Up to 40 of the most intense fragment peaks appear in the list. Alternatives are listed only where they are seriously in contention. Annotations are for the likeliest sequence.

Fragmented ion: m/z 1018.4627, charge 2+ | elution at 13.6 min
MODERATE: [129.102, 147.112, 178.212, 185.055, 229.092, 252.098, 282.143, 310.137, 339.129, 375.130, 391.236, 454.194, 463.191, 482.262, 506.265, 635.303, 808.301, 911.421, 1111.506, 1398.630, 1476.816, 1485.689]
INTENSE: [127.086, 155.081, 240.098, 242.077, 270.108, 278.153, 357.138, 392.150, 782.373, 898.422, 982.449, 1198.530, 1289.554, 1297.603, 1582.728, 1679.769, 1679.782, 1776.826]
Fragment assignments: y1 (147.112); y2 (278.153); y3 (391.236); y4 (506.265); y5 (635.303); y6 (782.373); y7 (911.421); y8 (982.449); y9 (1111.506); y10 (1198.530); y11 (1297.603); y12 (1398.630); y13 (1485.689); y14 (1582.728); y15 (1679.782); y16 (1776.826); b4 (357.138); b5 (454.194); y1-H2O (129.102); b2-H2O (185.055); b3-H2O (242.077); b4-H2O (339.129); int. GP-CO (127.086); int. GP (155.081); int. PPS (282.143); int. PPSTV (482.262)
First choice: DSGPPPSTVSEAEFEDIMK, near certain
Theoretical neutral mass: 2034.9092 Da
Precursor mass error: +0.8 ppm
Share of listed intensity explained: 72%
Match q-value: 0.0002
Precursor neutral mass: 2034.911 Da

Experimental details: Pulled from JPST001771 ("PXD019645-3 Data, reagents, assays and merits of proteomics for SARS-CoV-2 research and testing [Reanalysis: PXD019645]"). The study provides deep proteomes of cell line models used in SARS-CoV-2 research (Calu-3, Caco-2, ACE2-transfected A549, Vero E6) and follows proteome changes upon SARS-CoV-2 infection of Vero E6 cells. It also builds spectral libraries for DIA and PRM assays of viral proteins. Sample details: material: cells. Digestion of the proteins employed trypsin. Spectra were acquired on Orbitrap Fusion Lumos.